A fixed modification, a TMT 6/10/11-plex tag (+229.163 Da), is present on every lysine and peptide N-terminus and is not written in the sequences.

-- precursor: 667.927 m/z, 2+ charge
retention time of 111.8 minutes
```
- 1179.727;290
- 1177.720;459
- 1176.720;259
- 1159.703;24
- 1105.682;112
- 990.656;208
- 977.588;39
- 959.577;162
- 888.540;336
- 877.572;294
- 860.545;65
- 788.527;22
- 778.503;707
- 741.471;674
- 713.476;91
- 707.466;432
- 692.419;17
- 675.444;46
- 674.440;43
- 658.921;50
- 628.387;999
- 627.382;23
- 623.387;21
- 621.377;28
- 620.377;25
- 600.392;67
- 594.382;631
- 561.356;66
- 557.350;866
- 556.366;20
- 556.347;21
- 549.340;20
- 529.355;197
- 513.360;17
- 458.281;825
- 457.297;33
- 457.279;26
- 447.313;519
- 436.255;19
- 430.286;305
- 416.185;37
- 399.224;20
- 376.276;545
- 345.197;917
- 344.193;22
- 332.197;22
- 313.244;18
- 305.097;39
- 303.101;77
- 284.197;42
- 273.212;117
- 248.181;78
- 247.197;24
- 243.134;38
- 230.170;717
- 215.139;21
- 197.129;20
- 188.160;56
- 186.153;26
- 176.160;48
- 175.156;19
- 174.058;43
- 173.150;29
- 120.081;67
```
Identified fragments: {"376.276": "y1", "447.313": "y2", "594.382": "y3", "707.466": "y4", "778.503": "y5", "877.572": "y6", "990.656": "y7", "345.197": "b1", "458.281": "b2", "557.350": "b3", "628.387": "b4", "741.471": "b5", "888.540": "b6", "959.577": "b7", "860.545": "y6-NH3", "430.286": "a2", "529.355": "a3", "600.392": "a4", "713.476": "a5", "658.921": "prec-H2O++", "284.197": "int. LVA", "332.197": "int. ALF", "120.081": "Imm-F", "230.170": "tag ion"}
Ranked matches:
  DLVALFAK (99%)
Chemical formula: C58[13C]8H109N11[15N]2O15
Share of listed intensity explained: 80%
Backbone bonds with an ion: 7 of 7
Species: Drosophila melanogaster
Residues the ladder does not order: none

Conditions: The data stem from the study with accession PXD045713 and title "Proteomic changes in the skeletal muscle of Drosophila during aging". Sample origin: Drosophila melanogaster. Sample conditions: run type: fraction series; strain: w1118; material: thorax (skeletal muscle), male; mixed conditions: age 1 week and 8 weeks; fraction: 15. Protein digestion was performed with trypsin. Precursors were fragmented using HCD; instrument: Orbitrap Fusion.